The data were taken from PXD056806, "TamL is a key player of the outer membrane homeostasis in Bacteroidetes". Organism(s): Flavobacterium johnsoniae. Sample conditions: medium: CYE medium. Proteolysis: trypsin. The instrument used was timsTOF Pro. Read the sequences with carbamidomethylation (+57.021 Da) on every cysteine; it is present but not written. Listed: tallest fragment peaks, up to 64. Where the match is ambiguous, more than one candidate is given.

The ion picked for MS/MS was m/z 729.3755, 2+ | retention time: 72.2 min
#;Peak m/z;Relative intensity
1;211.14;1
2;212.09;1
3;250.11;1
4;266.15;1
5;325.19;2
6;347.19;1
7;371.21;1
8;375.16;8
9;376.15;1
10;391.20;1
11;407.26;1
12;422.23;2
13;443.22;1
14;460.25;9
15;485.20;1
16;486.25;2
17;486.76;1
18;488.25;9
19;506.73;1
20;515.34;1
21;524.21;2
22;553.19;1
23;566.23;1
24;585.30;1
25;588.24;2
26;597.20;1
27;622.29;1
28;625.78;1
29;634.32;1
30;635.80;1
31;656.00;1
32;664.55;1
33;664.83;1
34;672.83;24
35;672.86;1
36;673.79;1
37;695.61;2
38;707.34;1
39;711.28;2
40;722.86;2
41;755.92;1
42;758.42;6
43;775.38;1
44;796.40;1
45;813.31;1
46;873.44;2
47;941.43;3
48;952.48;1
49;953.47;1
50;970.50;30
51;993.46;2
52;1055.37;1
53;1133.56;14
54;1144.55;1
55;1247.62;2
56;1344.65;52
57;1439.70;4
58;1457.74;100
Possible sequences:
  IPNYPDNENILR	99%
Elemental formula: C64H100N18O21
Error: +3.7 ppm
Protein: Kdo domain containing protein (SAMN05444388_105263, A0A1M5P7I4)
Protein positions: 126-137
Measured neutral mass: 1456.736 Da
Residues the ladder does not order: N7-E8, N9-R12
What each peak is: 211.14 [b2] | 325.19 [b3] | 375.16 [PNY internal] | 376.15 [YPD internal] | 460.25 [a4] | 488.25 [b4] | 515.34 [y4] | 585.30 [b5] | 672.83 [y11 2+] | 758.42 [y6] | 873.44 [y7] | 952.48 [y8-H2O] | 953.47 [y8-NH3] | 970.50 [y8] | 1133.56 [y9] | 1247.62 [y10] | 1344.65 [y11] | 1457.74 [p]